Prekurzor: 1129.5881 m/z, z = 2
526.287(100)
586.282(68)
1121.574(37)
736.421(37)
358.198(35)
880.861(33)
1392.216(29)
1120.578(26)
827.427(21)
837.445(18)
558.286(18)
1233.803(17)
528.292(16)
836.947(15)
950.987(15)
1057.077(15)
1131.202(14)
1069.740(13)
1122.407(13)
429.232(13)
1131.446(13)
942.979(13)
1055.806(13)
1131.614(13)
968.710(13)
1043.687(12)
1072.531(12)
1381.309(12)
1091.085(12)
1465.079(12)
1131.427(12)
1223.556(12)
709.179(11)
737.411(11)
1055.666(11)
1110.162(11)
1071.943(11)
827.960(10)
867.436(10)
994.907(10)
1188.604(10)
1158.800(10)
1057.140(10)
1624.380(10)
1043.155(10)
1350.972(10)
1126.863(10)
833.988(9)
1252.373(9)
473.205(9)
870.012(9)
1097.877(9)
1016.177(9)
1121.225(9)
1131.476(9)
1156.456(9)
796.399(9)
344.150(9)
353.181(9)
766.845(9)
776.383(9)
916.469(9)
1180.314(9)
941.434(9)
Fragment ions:
358.198  y3
429.232  y4
526.287  y5
736.421  y7
836.947  y17^2+
344.150  b3
473.205  b4
586.282  b5
941.434  b9
950.987  b19^2+
558.286  a5
1120.578  precursor-H2O^2+
837.445  y17^2+ iso1
Suggested sequence: QSQELPNGSVKEGPAPIPAPLE (0.90)
Formula: C99H160N26O34 | Theoretical neutral mass: 2257.1590 Da | Share of listed intensity explained: 37% | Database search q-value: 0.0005 | Source protein: Na(+)/H(+) exchange regulatory cofactor NHE-RF3 (Pdzk1, Q9JIL4) | Organism: Mus musculus | Measured neutral mass: 2257.162 Da

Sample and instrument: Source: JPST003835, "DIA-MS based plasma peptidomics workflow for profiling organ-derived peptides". Material from Mus musculus was analysed. Conditions of this sample: material: kidney; extract: endogenous peptide extract. Measurement was carried out with no protease digestion. Acquisition was done on timsTOF HT.